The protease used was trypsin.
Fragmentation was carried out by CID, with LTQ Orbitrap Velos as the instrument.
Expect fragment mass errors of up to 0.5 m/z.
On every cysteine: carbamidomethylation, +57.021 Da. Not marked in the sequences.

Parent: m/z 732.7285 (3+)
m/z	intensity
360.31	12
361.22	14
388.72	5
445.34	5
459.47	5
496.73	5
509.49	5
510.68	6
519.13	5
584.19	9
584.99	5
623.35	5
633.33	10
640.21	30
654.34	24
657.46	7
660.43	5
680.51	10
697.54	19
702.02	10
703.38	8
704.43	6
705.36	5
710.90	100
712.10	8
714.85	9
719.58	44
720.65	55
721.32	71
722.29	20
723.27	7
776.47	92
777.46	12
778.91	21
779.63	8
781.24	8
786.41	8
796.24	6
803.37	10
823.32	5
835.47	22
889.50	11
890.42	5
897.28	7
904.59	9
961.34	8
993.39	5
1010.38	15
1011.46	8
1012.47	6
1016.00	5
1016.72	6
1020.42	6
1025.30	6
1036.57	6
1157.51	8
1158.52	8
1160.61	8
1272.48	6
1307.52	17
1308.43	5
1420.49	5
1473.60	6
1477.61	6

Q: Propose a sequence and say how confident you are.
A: {"LANDLLYTGAQFLGPYALQK": "very high"}

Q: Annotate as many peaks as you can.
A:
- y6(2+), 360.31
- y7(2+), 388.72
- y8(2+), 445.34
- y4, 459.47
- b6-NH3, 623.35
- b6, 640.21
- b12(2+), 654.34
- y13(2+), 697.54
- b13-H2O(2+), 702.02
- b13(2+), 710.90
- y6, 719.58
- y7, 776.47
- y7+i, 777.46
- y14(2+) or b15-H2O(2+), 778.91
- b7-NH3, 786.41
- b7, 803.37
- y15(2+), 835.47
- y8, 889.50
- y8+i, 890.42
- b8, 904.59
- b9 or b18(2+), 961.34
- y9, 1036.57
- b11, 1160.61
- b12, 1307.52
- b12+i, 1308.43
- b14, 1477.61

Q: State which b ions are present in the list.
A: b6, b7, b8, b11, b12, b13 and b14.

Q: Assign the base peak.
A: m/z 710.90 represents b13(2+), namely the first 13 residues (LANDLLYTGAQFL), charge 2+.

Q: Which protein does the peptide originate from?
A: Patulin synthase like protein (HYQ45_008904, A0A8I2ZLD1), residues 380 to 399; number of other genes with the same peptide: 1.